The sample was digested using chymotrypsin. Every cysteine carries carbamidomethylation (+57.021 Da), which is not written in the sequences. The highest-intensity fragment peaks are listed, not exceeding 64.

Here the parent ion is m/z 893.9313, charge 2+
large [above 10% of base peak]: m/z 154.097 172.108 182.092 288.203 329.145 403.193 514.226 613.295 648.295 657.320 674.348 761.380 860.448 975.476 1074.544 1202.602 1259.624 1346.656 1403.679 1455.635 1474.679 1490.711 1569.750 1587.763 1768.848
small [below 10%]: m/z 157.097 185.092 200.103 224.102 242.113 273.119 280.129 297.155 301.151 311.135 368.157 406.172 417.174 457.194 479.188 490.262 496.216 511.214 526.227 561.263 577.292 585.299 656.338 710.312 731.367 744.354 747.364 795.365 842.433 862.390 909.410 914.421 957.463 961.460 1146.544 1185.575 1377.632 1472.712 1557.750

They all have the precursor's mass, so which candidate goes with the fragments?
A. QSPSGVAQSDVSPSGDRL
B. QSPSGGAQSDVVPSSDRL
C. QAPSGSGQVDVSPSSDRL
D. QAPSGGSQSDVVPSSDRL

QAPSGSGQVDVSPSSDRL, labeled C.

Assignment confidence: 99%
Peak annotations:
1587.763  y16
975.476  y9
761.380  y7
860.448  y8
674.348  y6
1074.544  y10
1259.624  y12
288.203  y2
1403.679  y14
1490.711  y15
1346.656  y13
514.226  int(PSGSGQ)
182.092  b2-H2O
172.108  a2
657.320  y6-NH3
1202.602  y11
329.145  int(PSGS)
1569.750  y16-H2O
185.092  int(PS)
224.102  int(PSG-H2O)
200.103  b2
157.097  int(PS-CO)
744.354  y7-NH3
242.113  int(PSG)
909.410  b10-H2O
273.119  int(SGQ)
511.214  b6-NH3
577.292  y5
957.463  y9-H2O
490.262  y4
297.155  b3
1185.575  y11-NH3
280.129  b3-NH3
842.433  y8-H2O
1472.712  y15-H2O
795.365  b9-NH3
656.338  y6-H2O